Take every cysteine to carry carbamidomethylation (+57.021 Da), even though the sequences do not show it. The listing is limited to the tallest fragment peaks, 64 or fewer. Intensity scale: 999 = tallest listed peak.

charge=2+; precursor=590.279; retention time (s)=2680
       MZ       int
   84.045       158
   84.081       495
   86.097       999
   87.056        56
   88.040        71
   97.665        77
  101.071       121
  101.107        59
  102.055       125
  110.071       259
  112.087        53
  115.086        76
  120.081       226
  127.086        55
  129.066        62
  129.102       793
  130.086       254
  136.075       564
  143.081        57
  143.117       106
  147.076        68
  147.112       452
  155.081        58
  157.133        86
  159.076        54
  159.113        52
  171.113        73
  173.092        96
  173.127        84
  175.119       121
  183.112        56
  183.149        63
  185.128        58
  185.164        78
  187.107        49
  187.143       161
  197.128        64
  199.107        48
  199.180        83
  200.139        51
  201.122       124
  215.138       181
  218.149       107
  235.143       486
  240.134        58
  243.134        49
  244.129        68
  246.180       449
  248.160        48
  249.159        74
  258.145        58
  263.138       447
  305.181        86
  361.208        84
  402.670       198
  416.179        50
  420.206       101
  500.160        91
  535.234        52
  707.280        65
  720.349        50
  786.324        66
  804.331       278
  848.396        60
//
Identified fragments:
  147.112 y1
  218.149 y2
  305.181 y3
  420.206 y4
  535.234 y5
  707.280 y7
  804.331 y8
  402.670 y8 2+
  263.138 b2
  129.102 y1-H2O
  130.086 y1-NH3
  200.139 y2-H2O
  201.122 y2-NH3
  786.324 y8-H2O
  235.143 a2
  127.086 internal PG-CO
  155.081 internal PG
  159.076 internal SA
  500.160 internal PGN[Deamidated]DD
  84.081 imm(K-NH3)
  86.097 imm(L/I)
  88.040 imm(D)
  101.107 imm(K)
  136.075 imm(Y)
Top candidate: YVIPGN[Deamidated]DDSAK
Certainty: probable, 95%
Modified residues: deamidation on N6
Elemental formula: C51H78N12O20
Matched intensity: 61%
Cleavages seen: 8 of 10
Order not shown by the fragments: Y1-V2, G5-N6

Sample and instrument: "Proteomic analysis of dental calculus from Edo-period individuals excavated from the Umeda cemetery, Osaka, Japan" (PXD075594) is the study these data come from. The sample: organism: Homo sapiens; material: dental calculus (archaeological). The proteins had been digested by trypsin. Mass spectrometer Q Exactive Plus, fragmentation HCD.